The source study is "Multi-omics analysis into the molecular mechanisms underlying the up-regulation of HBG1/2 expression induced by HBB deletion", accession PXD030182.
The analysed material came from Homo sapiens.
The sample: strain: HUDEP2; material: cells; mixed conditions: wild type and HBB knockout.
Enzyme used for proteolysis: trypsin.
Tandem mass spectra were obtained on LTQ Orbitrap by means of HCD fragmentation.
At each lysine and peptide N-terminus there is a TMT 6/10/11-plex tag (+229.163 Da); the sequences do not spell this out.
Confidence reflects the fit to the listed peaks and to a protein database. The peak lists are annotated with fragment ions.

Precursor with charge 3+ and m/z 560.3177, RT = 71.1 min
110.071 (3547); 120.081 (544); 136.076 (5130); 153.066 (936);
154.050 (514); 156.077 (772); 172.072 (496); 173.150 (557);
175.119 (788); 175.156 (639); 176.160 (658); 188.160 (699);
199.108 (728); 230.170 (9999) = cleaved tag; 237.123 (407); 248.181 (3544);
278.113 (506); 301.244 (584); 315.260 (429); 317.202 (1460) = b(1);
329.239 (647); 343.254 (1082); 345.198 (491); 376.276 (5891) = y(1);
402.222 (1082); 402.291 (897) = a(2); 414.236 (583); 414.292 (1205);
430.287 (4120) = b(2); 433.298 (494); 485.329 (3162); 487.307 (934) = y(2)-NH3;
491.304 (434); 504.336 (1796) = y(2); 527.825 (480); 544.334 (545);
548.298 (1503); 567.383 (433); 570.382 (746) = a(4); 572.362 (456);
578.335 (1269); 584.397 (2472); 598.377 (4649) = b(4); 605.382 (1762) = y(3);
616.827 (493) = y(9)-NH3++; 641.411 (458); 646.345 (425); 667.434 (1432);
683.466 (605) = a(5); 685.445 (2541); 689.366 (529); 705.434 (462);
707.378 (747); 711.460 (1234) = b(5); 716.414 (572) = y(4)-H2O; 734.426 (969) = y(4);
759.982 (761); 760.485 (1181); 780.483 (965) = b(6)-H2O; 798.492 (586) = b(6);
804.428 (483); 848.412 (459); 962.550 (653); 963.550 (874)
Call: SIPALSM[+15.9949]ETQK
Chance of being right: 0.90
Other contenders: none found
Modified residues: oxidation on M7
Monoisotopic mass: 1677.9377 Da
Intensity explained: 44%
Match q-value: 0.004
Observed mass: 1677.931 Da